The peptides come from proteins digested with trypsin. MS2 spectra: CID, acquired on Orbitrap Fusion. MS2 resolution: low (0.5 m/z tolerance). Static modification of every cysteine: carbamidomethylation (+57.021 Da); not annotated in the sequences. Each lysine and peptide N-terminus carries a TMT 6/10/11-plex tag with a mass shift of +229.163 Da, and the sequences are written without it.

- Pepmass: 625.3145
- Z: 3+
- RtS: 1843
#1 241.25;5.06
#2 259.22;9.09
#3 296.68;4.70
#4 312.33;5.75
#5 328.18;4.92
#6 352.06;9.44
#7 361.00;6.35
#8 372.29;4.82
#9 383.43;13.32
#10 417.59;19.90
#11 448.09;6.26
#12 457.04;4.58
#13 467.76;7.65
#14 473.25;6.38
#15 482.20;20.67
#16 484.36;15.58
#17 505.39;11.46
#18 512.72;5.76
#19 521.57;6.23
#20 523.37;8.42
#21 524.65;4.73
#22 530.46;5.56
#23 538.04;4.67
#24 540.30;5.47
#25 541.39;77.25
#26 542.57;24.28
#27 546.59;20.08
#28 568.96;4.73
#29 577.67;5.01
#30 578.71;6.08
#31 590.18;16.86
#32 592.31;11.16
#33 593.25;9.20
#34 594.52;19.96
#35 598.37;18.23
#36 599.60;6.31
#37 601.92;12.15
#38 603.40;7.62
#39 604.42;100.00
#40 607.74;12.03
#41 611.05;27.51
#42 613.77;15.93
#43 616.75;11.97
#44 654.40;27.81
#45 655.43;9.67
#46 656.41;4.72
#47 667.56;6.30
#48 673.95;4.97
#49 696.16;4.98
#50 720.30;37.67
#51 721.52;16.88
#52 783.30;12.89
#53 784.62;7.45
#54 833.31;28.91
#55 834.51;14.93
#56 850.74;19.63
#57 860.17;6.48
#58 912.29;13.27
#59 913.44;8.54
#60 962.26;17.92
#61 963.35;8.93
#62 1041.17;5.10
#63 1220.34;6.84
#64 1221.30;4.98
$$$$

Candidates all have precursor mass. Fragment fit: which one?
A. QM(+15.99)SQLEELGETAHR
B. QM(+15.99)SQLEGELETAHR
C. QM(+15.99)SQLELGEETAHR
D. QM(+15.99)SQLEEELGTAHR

The answer is D. Tally of matched b and y ions: 16 for A, 15 for B, 15 for C and 19 for D.

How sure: very high
Fragment matches: y4 at 484.36, y5 at 541.39, y6 at 654.40, y7 at 783.30, y8 at 912.29, y10^2+ at 577.67, b2 at 505.39, b3 at 592.31, b4 at 720.30, b5 at 833.31, b6 at 962.26, b7^2+ at 546.59, b8 at 1220.34, b8^2+ at 611.05, b9^2+ at 667.56, b13^2+ at 850.74, b8-18^2+ at 601.92, y5 isotope at 542.57, y6 isotope at 655.43, b5 isotope at 834.51, y8 isotope at 913.44, b6 isotope at 963.35, b8 isotope at 1221.30